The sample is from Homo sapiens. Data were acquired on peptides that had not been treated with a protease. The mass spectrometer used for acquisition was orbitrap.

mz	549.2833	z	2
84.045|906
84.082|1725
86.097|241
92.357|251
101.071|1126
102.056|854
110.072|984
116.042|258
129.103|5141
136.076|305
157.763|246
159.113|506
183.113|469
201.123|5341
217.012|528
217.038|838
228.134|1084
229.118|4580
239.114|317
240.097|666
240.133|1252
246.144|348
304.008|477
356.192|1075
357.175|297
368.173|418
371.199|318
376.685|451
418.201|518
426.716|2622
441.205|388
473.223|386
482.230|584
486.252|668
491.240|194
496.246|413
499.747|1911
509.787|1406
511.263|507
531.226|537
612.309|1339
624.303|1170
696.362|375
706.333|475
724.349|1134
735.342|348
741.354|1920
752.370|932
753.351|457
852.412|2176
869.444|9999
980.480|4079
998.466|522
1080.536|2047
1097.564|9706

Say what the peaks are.
* 246.144 = y2 +QV
* 511.263 = y4 +HQ
* 612.309 = y5 +T
* 741.354 = y6 +E
* 869.444 = y7 +K
* 499.747 = y8^2 +E
* 229.118 = b2 +VE
* 486.252 = b4 +KE
* 724.349 = b6 +TH
* 852.412 = b7 +Q
* 426.716 = b7^2
* 980.480 = b8 +Q
* 228.134 = y2-H2O
* 356.192 = y3-H2O
* 357.175 = y3-NH3
* 491.240 = y8-NH3^2
* 418.201 = b7-NH3^2
* 482.230 = b8-NH3^2
* 201.123 = a2
* 696.362 = a6
* 1097.564 = prec
* 239.114 = int. TH
* 84.045 = Imm-E-H2O
* 84.082 = Imm-K-NH3
* 101.071 = Imm-Q
* 102.056 = Imm-E
* 110.072 = Imm-H

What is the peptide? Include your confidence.
VEKETHQQV (high, 99%)

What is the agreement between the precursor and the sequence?
The calculated value is m/z 549.2829, and the resulting error is +0.7 ppm.

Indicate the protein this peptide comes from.
Na(+)/H(+) exchange regulatory cofactor NHE-RF1 (NHERF1, O14745), residues 67 to 75.